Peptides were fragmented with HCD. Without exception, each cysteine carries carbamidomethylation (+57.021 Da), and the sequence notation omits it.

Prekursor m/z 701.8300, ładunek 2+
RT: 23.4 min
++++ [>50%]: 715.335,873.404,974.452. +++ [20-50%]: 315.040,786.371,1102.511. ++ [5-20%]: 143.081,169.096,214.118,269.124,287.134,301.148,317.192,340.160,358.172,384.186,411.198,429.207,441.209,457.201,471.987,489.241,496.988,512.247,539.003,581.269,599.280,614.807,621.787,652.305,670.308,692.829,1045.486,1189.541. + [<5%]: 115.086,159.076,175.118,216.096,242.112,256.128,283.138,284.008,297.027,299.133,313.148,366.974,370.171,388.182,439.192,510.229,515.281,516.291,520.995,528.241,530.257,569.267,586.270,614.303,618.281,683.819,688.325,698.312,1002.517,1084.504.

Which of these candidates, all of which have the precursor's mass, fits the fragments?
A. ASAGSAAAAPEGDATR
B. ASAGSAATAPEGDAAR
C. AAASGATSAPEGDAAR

Selected: C, AAASGATSAPEGDAAR. For the b and y ions, the match counts are 3 for A, 9 for B and 18 for C.

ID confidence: very strong
Marked peaks: y(7)+ at 715.335, y(9)+ at 873.404, y(10)+ at 974.452, y(8)+ at 786.371, y(12)+ at 1102.511, y(11)+ at 1045.486, b(5)+ at 358.172, b(2)+ at 143.081, y(13)+ at 1189.541, b(6)-H2O+ at 411.198, b(3)+ at 214.118, y(5)+ at 489.241, b(6)+ at 429.207, y(3)+ at 317.192, b(4)+ at 301.148, b(8)-H2O+ at 599.280, b(5)-H2O+ at 340.160, b(9)-H2O+ at 670.308, internal AASG at 287.134, b(7)-H2O+ at 512.247, precursor-H2O++ at 692.829, y(14)-H2O++ at 621.787, internal AP at 169.096, a(2)+ at 115.086, internal ASG at 216.096, internal AS at 159.076, y(1)+ at 175.118, b(7)+ at 530.257, b(4)-H2O+ at 283.138, y(6)+ at 618.281, internal SAP at 256.128, y(12)-H2O+ at 1084.504, y(7)-NH3+ at 698.312, y(13)-H2O++ at 586.270, b(9)+ at 688.325